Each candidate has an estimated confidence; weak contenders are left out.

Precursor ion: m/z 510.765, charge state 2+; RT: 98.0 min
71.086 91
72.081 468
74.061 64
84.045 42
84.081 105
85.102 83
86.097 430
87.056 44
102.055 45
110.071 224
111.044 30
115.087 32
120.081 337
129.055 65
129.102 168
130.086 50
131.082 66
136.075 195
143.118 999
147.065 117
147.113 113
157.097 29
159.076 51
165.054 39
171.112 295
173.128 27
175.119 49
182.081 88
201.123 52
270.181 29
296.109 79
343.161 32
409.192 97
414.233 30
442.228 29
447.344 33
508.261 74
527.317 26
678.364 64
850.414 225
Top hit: AVGDGIVLC[+45.9877]K - secure
Formula: C43H77N11O13S2
Monoisotopic mass: 1019.5144 Da
Intensity explained: 64%
Bonds covered: 6 of 9
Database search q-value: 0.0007
Residues whose order the peaks leave open: A1-V2, G3-D4, G5-I6
Annotation: y1 147.113; y2 296.109; y3 409.192; y4 508.261; y6 678.364; y8 850.414; b2 171.112; b4 343.161; y1-H2O 129.102; y1-NH3 130.086; a2 143.118; int VG 157.097; int GIV 270.181; imm(V) 72.081; imm(K-NH3) 84.081; imm(L/I) 86.097

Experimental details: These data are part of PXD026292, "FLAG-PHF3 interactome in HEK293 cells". Sample origin: Homo sapiens. Conditions of this sample: strain: HEK293T; material: cells (anti-FLAG immunoprecipitate); time: 48 h after transfection. Protease used: trypsin. Instrument: Q Exactive; fragmentation: HCD.